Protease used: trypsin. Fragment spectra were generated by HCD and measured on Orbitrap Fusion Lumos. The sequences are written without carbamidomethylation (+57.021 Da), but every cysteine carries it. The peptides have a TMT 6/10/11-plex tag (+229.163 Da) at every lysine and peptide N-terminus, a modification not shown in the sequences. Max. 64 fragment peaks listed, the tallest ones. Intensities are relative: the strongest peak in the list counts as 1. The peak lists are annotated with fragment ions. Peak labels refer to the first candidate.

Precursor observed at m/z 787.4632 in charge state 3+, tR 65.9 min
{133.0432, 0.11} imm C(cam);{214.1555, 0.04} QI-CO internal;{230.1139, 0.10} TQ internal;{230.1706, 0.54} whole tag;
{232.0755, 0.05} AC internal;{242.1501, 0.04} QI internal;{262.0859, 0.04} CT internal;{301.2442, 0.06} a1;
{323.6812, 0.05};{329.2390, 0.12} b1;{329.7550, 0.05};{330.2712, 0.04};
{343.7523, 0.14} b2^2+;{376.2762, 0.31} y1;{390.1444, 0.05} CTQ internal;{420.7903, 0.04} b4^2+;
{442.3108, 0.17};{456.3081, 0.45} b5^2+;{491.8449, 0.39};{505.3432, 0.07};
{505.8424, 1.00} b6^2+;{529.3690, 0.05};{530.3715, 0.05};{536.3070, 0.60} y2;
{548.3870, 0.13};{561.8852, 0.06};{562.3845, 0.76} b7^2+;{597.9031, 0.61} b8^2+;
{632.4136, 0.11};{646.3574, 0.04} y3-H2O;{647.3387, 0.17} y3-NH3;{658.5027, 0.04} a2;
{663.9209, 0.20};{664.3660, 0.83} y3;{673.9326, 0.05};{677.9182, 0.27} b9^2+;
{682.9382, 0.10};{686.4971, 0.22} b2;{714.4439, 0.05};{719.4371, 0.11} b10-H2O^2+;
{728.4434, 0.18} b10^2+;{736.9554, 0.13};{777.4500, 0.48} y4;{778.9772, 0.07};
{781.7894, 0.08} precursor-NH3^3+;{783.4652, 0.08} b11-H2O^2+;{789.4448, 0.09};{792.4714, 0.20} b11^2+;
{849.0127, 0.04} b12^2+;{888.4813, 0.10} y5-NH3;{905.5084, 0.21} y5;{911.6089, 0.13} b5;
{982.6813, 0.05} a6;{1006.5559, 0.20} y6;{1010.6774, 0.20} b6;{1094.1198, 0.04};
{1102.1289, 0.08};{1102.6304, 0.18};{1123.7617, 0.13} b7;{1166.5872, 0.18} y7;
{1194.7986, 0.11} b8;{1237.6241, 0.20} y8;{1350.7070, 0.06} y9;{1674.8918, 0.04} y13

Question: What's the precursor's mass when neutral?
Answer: Take the m/z, subtract 1.00728, multiply what remains by 3, and you get 2359.368 Da.

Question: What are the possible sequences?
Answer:
#1 VKPGAVIACTQIQCK: 99%